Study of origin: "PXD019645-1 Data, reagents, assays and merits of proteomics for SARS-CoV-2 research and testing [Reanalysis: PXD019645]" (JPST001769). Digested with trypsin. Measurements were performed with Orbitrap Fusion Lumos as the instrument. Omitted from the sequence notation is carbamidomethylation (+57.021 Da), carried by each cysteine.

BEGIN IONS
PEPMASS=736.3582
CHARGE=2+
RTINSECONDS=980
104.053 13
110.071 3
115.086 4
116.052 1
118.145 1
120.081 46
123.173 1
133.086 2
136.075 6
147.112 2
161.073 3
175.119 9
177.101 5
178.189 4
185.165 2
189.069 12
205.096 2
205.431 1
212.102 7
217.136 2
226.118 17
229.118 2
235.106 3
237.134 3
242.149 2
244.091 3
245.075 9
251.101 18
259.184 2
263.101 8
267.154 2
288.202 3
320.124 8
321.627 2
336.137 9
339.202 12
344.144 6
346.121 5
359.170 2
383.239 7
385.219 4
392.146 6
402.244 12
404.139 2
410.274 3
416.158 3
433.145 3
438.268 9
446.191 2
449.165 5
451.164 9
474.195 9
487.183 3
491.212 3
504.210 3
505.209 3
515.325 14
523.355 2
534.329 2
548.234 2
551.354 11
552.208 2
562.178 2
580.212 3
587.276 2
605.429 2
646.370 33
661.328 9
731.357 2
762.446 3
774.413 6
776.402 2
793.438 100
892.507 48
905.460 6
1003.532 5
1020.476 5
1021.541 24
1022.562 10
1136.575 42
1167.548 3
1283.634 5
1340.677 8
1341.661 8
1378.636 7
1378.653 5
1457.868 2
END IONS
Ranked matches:
- MGFDEVFMINLR	confident
Mods: none | Molecular formula: C66H102N16O18S2 | Calculated mass: 1470.6999 Da | Share of listed intensity explained: 66% | Bonds covered: 11 of 11 | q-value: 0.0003 | Stretches of unproven order: none
What each peak is: 793.438 y6, 892.507 y7, 120.081 Imm-F, 1136.575 y9, 646.370 y5, 1021.541 y8, 515.325 y4, 104.053 Imm-M, 402.244 y3, 189.069 b2, 175.119 y1, 245.075 int(DE), 451.164 b4, 336.137 b3, 1340.677 y11, 320.124 int(GFD), 263.101 int(FD), 392.146 int(FDE), 344.144 int(DEV), 177.101 int(GF-CO), 1283.634 y10, 1003.532 y8-H2O, 449.165 int(GFDE), 385.219 y3-NH3, 491.212 int(FDEV), 288.202 y2, 161.073 a2, 235.106 int(FD-CO), 580.212 b5, 552.208 a5, 205.096 int(GF), 229.118 int(EV)